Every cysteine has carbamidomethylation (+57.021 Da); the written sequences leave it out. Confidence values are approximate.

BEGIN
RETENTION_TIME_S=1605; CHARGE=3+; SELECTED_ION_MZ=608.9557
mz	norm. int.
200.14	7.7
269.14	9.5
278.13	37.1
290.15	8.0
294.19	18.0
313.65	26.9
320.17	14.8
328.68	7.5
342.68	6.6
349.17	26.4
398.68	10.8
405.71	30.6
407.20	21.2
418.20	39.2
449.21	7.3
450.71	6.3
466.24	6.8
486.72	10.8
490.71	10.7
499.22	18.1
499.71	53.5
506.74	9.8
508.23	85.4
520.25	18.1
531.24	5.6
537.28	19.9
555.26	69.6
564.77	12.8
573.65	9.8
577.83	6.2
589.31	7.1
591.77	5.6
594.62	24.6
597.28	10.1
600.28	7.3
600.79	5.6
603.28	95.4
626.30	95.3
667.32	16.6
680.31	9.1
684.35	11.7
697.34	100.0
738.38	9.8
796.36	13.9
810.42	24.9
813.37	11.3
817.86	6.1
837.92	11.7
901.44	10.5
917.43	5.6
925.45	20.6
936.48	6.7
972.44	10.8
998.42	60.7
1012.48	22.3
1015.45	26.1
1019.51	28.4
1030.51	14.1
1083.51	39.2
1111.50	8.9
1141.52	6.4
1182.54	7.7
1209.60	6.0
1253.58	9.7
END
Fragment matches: {"y2+": 290.15, "y3+": 418.20, "y4+": 555.26, "y4++": 278.13, "y5+": 626.30, "y5++": 313.65, "y6+": 697.34, "y6++": 349.17, "y7+": 810.42, "y7++": 405.71, "y8+": 925.45, "y9+": 1012.48, "y9++": 506.74, "y10+": 1141.52, "y12++": 680.31, "b10++": 600.28}
Possible identities: {"(carb)-RHEAFESDLAAHQDR": "90%"}
Chemical formula: C75H113N27O27
Cleavages seen: 10 of 14
Organism: Homo sapiens
Order not fixed by the main ion series: R1-E3, A4-F5, D14-R15

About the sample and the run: The sample comes from Homo sapiens. Recorded for this sample: strain: BT-474; material: cultured breast cancer cells; extract: full proteome, hydrophilic strong anion exchange fractionation; fraction: 16. The proteins underwent trypsin digestion. Fragmentation used: HCD.